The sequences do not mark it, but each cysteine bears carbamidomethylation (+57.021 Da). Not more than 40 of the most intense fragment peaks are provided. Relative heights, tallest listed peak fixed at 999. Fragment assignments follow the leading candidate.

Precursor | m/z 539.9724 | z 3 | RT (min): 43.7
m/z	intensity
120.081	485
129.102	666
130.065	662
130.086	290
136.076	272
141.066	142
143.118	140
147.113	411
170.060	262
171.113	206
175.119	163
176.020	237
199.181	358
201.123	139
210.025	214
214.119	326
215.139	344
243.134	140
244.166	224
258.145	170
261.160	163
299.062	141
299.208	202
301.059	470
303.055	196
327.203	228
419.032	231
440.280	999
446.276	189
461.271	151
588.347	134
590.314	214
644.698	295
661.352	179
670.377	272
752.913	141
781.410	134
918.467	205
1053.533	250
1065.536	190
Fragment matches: 129.102: y1-18; 120.081: F immonium; 147.113: y1; 214.119: GGV internal; 130.086: y1-17; 136.076: Y immonium; 327.203: b4; 171.113: b2; 918.467: y7; 299.208: a4; 1065.536: y8; 258.145: y2-17; 752.913: y13(2+); 143.118: a2; 781.410: y6
Peptide: IGGVILFHETLYQK (0.99)
Modifications: none
Molecular formula: C77H120N18O20
Calculated monoisotopic mass: 1616.8926 Da
Precursor error: +1.7 ppm
Cleavages seen: 7 of 13
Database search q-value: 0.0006
Neutral mass: 1616.895 Da
Specificity: one end was not made by the enzyme

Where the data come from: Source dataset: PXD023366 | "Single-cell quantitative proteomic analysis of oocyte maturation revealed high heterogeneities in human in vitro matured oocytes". The origin of the sample is Homo sapiens. Sample details: material: oocyte (single cell); time: metaphase II; treatment: in vivo maturation. enzyme=trypsin. Fragmentation: HCD; instrument: Q Exactive HF.